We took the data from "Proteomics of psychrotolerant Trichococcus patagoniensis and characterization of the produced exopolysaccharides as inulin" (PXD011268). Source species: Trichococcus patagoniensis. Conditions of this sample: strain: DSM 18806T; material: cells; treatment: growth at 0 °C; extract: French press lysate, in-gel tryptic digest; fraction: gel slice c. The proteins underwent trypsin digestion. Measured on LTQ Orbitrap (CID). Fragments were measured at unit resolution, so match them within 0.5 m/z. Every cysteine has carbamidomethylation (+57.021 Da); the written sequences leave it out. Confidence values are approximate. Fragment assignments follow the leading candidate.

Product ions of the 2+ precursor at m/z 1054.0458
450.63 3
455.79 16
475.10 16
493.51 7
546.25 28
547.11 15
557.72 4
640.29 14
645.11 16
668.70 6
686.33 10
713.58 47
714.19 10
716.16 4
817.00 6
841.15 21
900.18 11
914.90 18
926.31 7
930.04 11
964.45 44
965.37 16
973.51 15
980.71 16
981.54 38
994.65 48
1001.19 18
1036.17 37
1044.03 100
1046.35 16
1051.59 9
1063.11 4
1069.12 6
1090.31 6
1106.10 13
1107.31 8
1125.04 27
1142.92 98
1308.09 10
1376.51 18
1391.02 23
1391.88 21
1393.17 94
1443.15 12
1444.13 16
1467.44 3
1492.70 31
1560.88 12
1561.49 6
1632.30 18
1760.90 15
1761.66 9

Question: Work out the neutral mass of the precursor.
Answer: It is 2106.077 Da, since (m/z − 1.00728) × 2 gives that value.

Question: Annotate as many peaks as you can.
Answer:
- 964.45: y9
- 1492.70: y15
- 546.25: y5
- 1376.51: y14-NH3
- 645.11: y6
- 965.37: y9 M+1
- 475.10: y4
- 973.51: a10
- 686.33: a7
- 714.19: b7
- 1561.49: b16
- 716.16: y7

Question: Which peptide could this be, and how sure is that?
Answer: MLADLAVTDAAAFTAVAEQAK
Match probability: 0.99
Close rivals: -

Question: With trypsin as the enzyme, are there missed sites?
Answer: No missed sites.

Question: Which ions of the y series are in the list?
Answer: y4, y5, y6, y7, y9 and y15.